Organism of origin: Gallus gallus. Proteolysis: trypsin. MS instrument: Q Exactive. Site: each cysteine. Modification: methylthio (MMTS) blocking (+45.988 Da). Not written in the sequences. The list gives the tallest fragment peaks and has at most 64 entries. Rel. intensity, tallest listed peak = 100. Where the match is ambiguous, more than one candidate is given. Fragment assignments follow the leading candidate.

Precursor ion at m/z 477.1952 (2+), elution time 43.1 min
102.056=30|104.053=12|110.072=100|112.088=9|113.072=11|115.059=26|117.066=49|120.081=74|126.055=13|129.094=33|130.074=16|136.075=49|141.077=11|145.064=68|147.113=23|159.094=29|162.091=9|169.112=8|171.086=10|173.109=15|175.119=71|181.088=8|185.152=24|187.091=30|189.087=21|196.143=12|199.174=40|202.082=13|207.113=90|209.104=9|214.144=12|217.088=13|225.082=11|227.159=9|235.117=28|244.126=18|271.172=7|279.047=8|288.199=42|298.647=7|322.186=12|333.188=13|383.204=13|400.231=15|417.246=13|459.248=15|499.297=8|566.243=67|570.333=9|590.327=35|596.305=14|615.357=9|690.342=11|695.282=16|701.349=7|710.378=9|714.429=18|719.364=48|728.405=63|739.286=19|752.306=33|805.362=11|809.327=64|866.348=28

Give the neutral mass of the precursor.
The calculation (m/z − 1.00728) × 2 returns 952.376 Da.

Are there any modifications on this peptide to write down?
No, nothing to report.

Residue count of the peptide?
Its length is 9 residues.

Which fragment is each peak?
175.12  y1 +R
417.25  y3 +EL
566.24  y4 +C
695.28  y5 +E
752.31  y6 +G
809.33  y7 +G
866.35  y8 +G
202.08  b3 +SGG
117.07  a2
102.06  imm. E
112.09  imm. R-NH3

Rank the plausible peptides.
SGGGECELR, 0.99

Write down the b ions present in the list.
b3.

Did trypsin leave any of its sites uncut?
No.

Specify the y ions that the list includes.
y1, y3, y4, y5, y6, y7 and y8.

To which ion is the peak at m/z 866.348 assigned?
mz=866.348; ion=y8; description=the last 8 residues (GGGECELR), charge 1+